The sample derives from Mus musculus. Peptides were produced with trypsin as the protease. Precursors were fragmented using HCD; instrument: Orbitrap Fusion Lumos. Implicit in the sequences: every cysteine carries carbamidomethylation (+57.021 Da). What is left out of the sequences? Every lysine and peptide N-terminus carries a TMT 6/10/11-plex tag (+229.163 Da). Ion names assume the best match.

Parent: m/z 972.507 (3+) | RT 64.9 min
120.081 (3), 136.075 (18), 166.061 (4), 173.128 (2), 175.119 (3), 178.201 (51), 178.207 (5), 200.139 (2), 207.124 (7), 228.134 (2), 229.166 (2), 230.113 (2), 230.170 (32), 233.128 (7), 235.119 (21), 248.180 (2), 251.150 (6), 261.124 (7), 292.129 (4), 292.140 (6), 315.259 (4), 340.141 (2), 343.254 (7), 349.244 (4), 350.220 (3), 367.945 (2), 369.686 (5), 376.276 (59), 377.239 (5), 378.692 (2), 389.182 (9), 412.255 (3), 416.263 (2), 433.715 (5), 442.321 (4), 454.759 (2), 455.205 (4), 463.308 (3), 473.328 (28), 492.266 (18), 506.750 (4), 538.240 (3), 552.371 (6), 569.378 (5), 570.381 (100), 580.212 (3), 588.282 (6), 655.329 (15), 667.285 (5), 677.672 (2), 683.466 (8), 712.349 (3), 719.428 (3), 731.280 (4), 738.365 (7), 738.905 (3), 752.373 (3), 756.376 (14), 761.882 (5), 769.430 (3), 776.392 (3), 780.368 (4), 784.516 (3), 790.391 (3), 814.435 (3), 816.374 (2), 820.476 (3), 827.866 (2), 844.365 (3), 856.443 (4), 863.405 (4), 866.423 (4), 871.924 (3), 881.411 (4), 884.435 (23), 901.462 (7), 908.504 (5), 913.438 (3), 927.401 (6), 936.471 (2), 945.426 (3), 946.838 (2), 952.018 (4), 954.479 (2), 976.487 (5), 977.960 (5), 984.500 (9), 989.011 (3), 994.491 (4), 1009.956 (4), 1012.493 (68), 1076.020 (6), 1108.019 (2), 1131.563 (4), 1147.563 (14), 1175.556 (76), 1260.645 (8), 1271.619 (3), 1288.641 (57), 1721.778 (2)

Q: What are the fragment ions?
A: 376.28 (y1 +K); 473.33 (y2 +P); 570.38 (y3 +P); 683.47 (y4 +I); 784.52 (y5 +T); 814.44 (y12++); 377.24 (b1 +F); 492.27 (b2 +D); 655.33 (b3 +Y); 756.38 (b4 +T); 884.44 (b5 +Q); 1012.49 (b6 +Q); 1175.56 (b7 +Y); 1288.64 (b8 +I); 761.88 (b10++ +PH); 790.39 (b11++ +G); 871.92 (b12++ +Y); 1009.96 (b14++ +M(+15.99)E); 552.37 (y3-H2O); 738.37 (b4-H2O); 866.42 (b5-H2O); 994.49 (b6-H2O); 1271.62 (b8-NH3); 863.41 (b12-NH3++); 1108.02 (b16-H2O++); 349.24 (a1); 856.44 (a5); 984.50 (a6); 1147.56 (a7); 1260.65 (a8); 207.12 (internal PH-CO); 230.11 (internal TQ); 235.12 (internal PH); 292.13 (internal QY); 292.14 (internal PHG); 455.21 (internal PHGY); 731.28 (internal PHGYM(+15.99)E); 120.08 (F immonium); 136.08 (Y immonium); 230.17 (intact tag)

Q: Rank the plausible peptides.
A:
1) FDYTQQYIPHGYM(+15.99)ELTIPPK - 99%

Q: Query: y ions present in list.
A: y1, y2, y3, y4, y5 and y12.

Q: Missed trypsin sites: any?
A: None.